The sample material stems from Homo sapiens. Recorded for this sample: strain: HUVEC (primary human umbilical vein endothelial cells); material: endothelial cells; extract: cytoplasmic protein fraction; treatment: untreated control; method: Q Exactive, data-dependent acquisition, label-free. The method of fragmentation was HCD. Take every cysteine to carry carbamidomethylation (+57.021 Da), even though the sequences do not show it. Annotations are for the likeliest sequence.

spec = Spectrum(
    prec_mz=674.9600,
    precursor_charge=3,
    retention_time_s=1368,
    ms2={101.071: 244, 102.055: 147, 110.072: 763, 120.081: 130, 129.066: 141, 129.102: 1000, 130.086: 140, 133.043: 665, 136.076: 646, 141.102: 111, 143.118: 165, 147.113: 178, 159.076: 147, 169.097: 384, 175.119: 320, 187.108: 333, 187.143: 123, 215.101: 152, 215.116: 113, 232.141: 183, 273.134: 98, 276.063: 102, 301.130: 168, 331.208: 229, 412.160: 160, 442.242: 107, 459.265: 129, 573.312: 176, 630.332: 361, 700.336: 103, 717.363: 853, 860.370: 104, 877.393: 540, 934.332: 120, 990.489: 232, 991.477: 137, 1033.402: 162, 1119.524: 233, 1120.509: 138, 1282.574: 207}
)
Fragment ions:
y2 +RG: 232.141
y3 +V: 331.208
y4 +Q: 459.265
y5 +N: 573.312
y6 +G: 630.332
y7 +S: 717.363
y8 +C: 877.393
y9 +L: 990.489
y10 +E: 1119.524
y11 +Y: 1282.574
b2 +VD: 215.101
b8: 1033.402
y2-NH3: 215.116
y4-NH3: 442.242
y7-NH3: 700.336
y8-NH3: 860.370
a2: 187.108
int HY-CO: 273.134
int DC: 276.063
int HY: 301.130
Q immonium: 101.071
E immonium: 102.055
H immonium: 110.072
C(cam) immonium: 133.043
Y immonium: 136.076
Best hit: VDCTQHYELCSGNQVRG (probable, 90%)
Formula: C81H127N27O30S2 | Backbone bonds with an ion: 11 of 16 | From protein: Thioredoxin domain-containing protein 5 (TXNDC5, Q8NBS9) | Location: 245-261 | Taxon: Homo sapiens | Order not fixed by the main ion series: V1-D2, C3-H6, R16-G17